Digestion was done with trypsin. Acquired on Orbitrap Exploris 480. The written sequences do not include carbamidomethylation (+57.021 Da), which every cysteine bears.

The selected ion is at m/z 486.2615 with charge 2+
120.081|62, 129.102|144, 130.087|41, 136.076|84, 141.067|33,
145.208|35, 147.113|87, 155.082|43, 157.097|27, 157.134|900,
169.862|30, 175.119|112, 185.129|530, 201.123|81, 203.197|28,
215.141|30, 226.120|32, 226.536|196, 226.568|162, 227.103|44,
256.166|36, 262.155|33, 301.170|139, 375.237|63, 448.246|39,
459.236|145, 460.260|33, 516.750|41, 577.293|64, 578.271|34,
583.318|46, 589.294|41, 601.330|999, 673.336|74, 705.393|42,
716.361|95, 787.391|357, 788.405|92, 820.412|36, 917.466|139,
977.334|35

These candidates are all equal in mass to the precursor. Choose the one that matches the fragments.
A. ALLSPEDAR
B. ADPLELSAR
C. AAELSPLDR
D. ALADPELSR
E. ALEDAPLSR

D, namely ALADPELSR.

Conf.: confident, 99%
Annotated peaks: {"a2": 157.134, "y1": 175.119, "b2": 185.129, "internal-LS": 201.123, "internal-PE": 227.103, "b3": 256.166, "y2": 262.155, "y5^2": 301.170, "y3": 375.237, "y5-H2O": 583.318, "y5": 601.330, "y6": 716.361, "y7": 787.391}
Likely also present: LALEDPDKESVSR, 3+, precursor 486.92. Ions: y5 577.293, y6 705.393, y7 820.412, y8 917.466